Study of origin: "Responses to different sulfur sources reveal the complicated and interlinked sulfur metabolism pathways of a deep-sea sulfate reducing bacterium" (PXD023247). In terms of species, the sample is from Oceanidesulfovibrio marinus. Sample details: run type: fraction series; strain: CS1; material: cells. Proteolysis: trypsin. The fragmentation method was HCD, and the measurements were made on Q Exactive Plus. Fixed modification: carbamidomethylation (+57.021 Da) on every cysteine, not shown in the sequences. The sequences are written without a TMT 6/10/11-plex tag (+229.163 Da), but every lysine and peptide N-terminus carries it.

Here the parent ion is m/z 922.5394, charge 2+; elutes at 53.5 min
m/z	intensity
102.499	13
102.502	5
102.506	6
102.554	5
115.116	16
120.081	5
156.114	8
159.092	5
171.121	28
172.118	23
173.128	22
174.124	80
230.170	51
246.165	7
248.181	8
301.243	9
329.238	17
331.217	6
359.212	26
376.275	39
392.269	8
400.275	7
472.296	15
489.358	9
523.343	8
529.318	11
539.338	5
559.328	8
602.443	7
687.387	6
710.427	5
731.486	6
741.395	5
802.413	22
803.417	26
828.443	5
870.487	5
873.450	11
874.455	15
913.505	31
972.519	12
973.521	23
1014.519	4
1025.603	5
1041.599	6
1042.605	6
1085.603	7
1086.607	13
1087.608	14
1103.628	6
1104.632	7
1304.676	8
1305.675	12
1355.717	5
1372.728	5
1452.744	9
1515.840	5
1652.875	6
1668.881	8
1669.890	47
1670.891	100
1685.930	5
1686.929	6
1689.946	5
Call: VAEGGANWVELLK, high, 90%
PTMs: only the fixed ones
Molecular formula: C79[13C]8H140N18[15N]2O23
Precursor mass error: +1.8 ppm
Share of listed intensity explained: 20%
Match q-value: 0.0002
Source protein: DNA topoisomerase 1 (topA, A0ABX6NIU0)
Taxon: Oceanidesulfovibrio marinus
Neutral mass: 1843.064 Da
Residues the ladder does not order: G4-N7
Peak assignments: imm(W) (159.092), intact tag (230.170), a1 (301.243), b1 (329.238), y1 (376.275), b2 (400.275), y2 (489.358), b3 (529.318), y3 (602.443), y4 (731.486), b7 (828.443), b8 (1014.519), b11 (1355.717), y12 (1515.840)